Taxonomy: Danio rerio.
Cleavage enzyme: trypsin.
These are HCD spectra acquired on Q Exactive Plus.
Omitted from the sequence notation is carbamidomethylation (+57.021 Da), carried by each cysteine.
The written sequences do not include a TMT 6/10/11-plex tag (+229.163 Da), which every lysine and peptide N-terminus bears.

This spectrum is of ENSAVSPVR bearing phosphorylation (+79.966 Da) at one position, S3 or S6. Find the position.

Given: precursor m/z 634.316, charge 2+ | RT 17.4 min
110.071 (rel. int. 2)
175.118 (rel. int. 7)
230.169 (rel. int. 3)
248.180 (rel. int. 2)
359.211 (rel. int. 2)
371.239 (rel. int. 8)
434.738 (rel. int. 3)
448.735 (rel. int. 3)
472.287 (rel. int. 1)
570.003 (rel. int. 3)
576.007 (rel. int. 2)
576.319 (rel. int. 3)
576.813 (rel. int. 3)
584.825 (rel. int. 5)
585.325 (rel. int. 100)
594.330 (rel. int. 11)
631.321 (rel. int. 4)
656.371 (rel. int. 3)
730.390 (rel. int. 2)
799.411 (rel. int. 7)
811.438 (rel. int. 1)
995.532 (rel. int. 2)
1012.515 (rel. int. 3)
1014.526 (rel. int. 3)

Result: site S6, ENSAVS(ph)PVR. ion(s): b4 at 631.321 and b5 at 730.390 | fits: S6 | does not fit: S3.

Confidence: 0.99
Matched peaks: [(175.118, "y1"), (230.169, "whole tag"), (359.211, "b1"), (371.239, "y3"), (585.325, "parent-H3PO4++"), (631.321, "b4"), (730.390, "b5"), (799.411, "b6-H3PO4"), (811.438, "y8-H3PO4"), (995.532, "b8-H3PO4")]